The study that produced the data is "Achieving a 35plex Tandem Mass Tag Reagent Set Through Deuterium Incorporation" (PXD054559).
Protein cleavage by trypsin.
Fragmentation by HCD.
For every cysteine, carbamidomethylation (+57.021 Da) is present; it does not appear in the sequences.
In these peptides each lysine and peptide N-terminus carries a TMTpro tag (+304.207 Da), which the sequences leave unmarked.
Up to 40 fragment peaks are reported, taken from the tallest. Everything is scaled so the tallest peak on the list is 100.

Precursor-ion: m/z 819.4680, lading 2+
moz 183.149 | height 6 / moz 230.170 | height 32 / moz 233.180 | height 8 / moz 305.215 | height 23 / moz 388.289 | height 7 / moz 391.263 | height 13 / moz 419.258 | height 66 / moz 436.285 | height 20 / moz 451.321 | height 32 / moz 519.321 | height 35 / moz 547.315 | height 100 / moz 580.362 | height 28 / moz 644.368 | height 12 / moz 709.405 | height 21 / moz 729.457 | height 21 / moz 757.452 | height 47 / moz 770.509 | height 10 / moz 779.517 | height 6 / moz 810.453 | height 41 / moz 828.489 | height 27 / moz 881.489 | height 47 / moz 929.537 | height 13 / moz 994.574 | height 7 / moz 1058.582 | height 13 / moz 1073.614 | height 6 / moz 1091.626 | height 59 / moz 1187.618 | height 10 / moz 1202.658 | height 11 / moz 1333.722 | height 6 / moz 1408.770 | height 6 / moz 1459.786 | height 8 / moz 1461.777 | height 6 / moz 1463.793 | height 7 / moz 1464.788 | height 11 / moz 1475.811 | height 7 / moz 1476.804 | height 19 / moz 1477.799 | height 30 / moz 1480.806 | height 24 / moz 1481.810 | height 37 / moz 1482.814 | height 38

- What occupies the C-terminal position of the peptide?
  K (lysine).

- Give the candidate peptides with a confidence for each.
  NQPIATEEK 0.99

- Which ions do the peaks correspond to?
  b2	547.32
b1	419.26
y7	1091.63
b4	757.45
y5	881.49
y4	810.45
a2	519.32
y1	451.32
y2	580.36
b5	828.49
tag ion	305.22
a4	729.46
y3	709.41
b7	1058.58
b6	929.54
a1	391.26
b3	644.37
y8-NH3	1202.66
b8	1187.62
y6	994.57
y7-H2O	1073.61

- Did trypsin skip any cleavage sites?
  No site was missed.